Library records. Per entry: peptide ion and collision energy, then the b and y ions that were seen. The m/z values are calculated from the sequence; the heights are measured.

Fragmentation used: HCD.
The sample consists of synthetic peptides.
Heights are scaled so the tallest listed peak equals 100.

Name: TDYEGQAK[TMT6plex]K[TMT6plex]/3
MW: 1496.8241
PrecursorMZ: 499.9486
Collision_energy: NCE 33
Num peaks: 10
217.082 15 b2
367.270 8 y2(2+)
376.276 8 y1
380.145 6 b3
402.789 22 y3(2+)
466.818 10 y4(2+)
495.329 100 y5(2+)
559.850 50 y6(2+)
641.382 49 y7(2+)
698.895 11 y8(2+)

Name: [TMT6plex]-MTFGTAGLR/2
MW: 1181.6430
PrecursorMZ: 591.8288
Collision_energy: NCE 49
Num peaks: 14
175.119 100 y1
288.203 6 y2
345.224 7 y3
361.211 41 b1
416.262 9 y4
462.258 30 b2
574.331 6 y6
609.327 12 b3
666.348 21 b4
721.399 6 y7
767.396 14 b5
822.447 5 y8
838.433 5 b6
895.455 4 b7

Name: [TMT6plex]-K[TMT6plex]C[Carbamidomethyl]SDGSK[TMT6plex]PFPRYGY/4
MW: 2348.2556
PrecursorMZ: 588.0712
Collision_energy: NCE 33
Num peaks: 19
182.081 31 y1
239.103 19 y2
294.218 23 b1(2+)
374.233 10 b2(2+)
402.166 7 y3
417.749 8 b3(2+)
475.263 100 b4(2+)
484.281 68 b7(3+)
503.773 4 b5(2+)
516.632 6 b8(3+)
565.655 88 b9(3+)
587.428 51 b1
598.006 11 b10(3+)
655.320 13 y5
700.880 70 y10(2+)
758.393 8 y11(2+)
801.909 7 y12(2+)
881.925 8 y13(2+)
899.441 19 y7

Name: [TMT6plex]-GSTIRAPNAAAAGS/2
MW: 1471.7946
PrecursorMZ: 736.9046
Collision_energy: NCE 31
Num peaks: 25
106.050 1 y1
163.071 5 y2
234.108 3 y3
287.192 5 b1
305.146 4 y4
374.224 4 b2
376.183 2 y5
456.777 1 b7(2+)
475.271 4 b3
513.798 9 b8(2+)
549.317 9 b9(2+)
584.835 35 b10(2+)
588.355 4 b4
620.354 79 b11(2+)
655.873 100 b12(2+)
658.315 5 y8
684.383 62 b13(2+)
744.457 6 b5
815.494 4 b6
885.454 2 y10
998.538 2 y11
1097.626 2 b9
1099.585 2 y12
1168.664 3 b10
1186.617 2 y13

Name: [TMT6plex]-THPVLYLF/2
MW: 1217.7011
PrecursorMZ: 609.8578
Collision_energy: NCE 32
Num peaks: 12
166.086 3 y1
279.170 9 y2
331.218 2 b1
332.703 51 b4(2+)
389.245 100 b5(2+)
468.277 21 b2
470.776 33 b6(2+)
527.318 2 b7(2+)
565.330 1 b3
664.398 12 b4
777.482 15 b5
940.545 9 b6